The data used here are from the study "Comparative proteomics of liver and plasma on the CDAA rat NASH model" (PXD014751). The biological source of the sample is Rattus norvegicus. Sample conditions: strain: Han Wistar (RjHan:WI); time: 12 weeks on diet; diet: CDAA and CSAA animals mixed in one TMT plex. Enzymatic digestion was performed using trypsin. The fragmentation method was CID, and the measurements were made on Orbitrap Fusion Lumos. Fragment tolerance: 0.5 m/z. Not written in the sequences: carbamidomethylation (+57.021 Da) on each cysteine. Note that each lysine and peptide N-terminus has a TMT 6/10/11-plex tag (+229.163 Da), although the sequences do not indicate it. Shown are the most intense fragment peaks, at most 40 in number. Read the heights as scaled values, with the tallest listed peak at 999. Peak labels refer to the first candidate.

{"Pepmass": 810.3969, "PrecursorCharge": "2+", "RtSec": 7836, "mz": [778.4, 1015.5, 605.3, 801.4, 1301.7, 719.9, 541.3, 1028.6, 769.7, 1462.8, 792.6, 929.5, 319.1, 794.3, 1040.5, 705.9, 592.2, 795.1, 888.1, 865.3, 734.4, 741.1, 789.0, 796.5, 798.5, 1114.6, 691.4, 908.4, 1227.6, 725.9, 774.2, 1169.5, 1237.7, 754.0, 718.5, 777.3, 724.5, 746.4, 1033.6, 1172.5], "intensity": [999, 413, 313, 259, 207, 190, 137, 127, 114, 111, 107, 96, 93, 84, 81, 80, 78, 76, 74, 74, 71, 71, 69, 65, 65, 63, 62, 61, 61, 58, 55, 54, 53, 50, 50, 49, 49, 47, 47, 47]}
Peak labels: 319.1 = y(2) | 592.2 = y(5) | 605.3 = b(3) | 691.4 = y(6) | 719.9 = b(11) 2+ | 798.5 = b(5)-H2O | 801.4 = p-H2O 2+ | 929.5 = b(6) | 1015.5 = y(9) | 1028.6 = b(7) | 1172.5 = b(9) | 1301.7 = b(10)
Best match: IM[+15.9949]DPNIVGSEHY
Confidence: very strong, 99%
Modified residues: oxidation on M2; Formula: C68[13C]4H111N16[15N]O23S; Error: -4.4 ppm; Intensity explained: 40%; Backbone bonds with an ion: 6 of 11; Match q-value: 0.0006; Precursor neutral mass: 1618.779 Da; Termini: one end was not made by the enzyme; Residues whose order the peaks leave open: I1-D3, P4-I6, G8-S9